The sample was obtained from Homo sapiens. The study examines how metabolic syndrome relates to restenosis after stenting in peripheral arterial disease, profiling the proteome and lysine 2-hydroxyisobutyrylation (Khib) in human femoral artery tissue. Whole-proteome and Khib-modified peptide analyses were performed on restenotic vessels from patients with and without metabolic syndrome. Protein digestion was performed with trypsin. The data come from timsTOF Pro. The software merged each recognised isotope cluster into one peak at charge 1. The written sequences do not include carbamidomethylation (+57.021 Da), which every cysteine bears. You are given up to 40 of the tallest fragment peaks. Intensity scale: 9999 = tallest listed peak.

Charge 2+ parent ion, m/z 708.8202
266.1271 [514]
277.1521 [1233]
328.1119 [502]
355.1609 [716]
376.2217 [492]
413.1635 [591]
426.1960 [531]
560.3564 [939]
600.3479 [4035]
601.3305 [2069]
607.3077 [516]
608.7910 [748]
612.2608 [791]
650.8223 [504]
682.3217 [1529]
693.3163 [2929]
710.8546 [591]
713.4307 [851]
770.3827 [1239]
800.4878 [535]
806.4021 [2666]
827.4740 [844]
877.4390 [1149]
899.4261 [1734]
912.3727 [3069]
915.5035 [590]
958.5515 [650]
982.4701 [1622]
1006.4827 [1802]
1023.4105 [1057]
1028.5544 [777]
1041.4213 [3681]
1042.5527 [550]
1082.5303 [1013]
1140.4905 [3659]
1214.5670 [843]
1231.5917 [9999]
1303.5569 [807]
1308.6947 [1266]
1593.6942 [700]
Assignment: IYVEN(+0.98)DFSWDK
Assignment confidence: 95%
Not ruled out: none close
Elemental formula: C66H89N13O22; Matched intensity: 26%; Protein: Integrin alpha-IIb (ITGA2B, P08514); Position in protein: 185-195; Organism: Homo sapiens; Measured neutral mass: 1415.626 Da; Order taken from the database: N5-D6, F7-K11
Peak annotations:
1041.42	y8
1140.49	y9
912.37	y7
682.32	y5
277.15	b2
1023.41	y8-H2O
1303.56	y10
376.22	b3